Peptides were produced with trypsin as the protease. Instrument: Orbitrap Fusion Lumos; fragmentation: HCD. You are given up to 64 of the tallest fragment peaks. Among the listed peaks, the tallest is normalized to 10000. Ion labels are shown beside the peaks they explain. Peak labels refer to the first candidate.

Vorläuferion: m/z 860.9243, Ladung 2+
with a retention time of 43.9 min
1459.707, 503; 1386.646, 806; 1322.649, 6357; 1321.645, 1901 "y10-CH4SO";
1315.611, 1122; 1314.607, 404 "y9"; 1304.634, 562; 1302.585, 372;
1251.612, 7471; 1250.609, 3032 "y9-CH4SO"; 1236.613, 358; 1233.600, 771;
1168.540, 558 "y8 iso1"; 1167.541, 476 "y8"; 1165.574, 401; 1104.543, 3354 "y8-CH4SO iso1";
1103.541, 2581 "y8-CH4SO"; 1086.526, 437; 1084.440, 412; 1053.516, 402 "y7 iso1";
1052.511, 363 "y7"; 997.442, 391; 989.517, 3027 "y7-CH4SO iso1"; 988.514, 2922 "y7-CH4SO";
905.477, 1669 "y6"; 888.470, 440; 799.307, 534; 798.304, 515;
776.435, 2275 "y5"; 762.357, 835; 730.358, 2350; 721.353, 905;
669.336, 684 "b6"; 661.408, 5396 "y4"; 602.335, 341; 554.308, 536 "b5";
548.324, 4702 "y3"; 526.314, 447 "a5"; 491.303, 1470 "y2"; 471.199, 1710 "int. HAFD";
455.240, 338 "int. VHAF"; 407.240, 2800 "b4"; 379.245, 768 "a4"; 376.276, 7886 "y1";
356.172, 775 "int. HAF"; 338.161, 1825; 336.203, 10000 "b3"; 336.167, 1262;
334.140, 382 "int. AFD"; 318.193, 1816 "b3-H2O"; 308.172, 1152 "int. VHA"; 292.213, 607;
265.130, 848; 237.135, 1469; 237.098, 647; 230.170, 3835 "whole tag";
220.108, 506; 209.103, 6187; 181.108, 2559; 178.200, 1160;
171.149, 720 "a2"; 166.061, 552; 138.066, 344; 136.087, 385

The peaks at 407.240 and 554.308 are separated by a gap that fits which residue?
The gap is 147.068, which matches phenylalanine (F), residue mass 147.068.

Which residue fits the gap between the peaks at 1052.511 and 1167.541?
The gap amounts to 115.030; the matching residue is aspartate (D) at residue mass 115.027.

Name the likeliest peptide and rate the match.
VVHAFDM(ox)EDLGDK(tmt)
Confidence: firm, 98%
Other contenders: none found

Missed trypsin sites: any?
None.